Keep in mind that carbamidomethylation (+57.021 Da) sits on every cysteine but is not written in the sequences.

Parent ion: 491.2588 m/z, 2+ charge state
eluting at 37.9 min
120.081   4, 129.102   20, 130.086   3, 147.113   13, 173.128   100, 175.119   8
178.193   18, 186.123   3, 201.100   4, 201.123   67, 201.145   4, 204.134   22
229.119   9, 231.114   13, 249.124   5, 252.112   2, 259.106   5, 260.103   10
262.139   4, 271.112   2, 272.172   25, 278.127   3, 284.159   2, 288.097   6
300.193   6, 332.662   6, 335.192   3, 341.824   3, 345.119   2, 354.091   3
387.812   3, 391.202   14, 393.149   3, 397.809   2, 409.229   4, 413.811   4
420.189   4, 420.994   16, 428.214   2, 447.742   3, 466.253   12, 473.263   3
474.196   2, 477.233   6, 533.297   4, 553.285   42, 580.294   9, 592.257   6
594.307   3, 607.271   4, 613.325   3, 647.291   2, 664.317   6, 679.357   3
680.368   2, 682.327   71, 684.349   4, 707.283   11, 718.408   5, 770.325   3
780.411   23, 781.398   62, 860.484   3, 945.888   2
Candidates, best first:
1) SLVESGHPR: 0.99
PTMs: none; Formula: C41H68N14O14; Precursor error: -0.9 ppm; Intensity explained: 60%; Taxon: Homo sapiens; Specificity: one end was not made by the enzyme; Order taken from the database: none
What each peak is:
120.081   4 <?>, 129.102   20 <?>, 130.086   3 <?>, 147.113   13 <?>, 173.128   100 <a2>, 175.119   8 <y1>
178.193   18 <?>, 186.123   3 <?>, 201.100   4 <?>, 201.123   67 <b2>, 201.145   4 <?>, 204.134   22 <?>
229.119   9 <int VE>, 231.114   13 <?>, 249.124   5 <?>, 252.112   2 <?>, 259.106   5 <?>, 260.103   10 <?>
262.139   4 <?>, 271.112   2 <?>, 272.172   25 <y2>, 278.127   3 <?>, 284.159   2 <?>, 288.097   6 <?>
300.193   6 <b3>, 332.662   6 <y6-H2O 2+>, 335.192   3 <?>, 341.824   3 <?>, 345.119   2 <?>, 354.091   3 <?>
387.812   3 <?>, 391.202   14 <y7 2+>, 393.149   3 <?>, 397.809   2 <?>, 409.229   4 <y3>, 413.811   4 <?>
420.189   4 <?>, 420.994   16 <?>, 428.214   2 <?>, 447.742   3 <y8 2+>, 466.253   12 <y4>, 473.263   3 <?>
474.196   2 <?>, 477.233   6 <?>, 533.297   4 <?>, 553.285   42 <y5>, 580.294   9 <?>, 592.257   6 <?>
594.307   3 <?>, 607.271   4 <?>, 613.325   3 <?>, 647.291   2 <?>, 664.317   6 <y6-H2O>, 679.357   3 <?>
680.368   2 <?>, 682.327   71 <y6>, 684.349   4 <?>, 707.283   11 <?>, 718.408   5 <?>, 770.325   3 <?>
780.411   23 <?>, 781.398   62 <y7>, 860.484   3 <?>, 945.888   2 <?>

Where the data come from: The material is from Homo sapiens. Recorded for this sample: material: hemodialysis membrane eluate; clinical group: end stage renal disease; treatment: hemodialysis; extract: chaotropic buffer elution; method: Orbitrap Fusion Lumos. The peptides come from proteins digested with trypsin. Note that fragmentation was by HCD.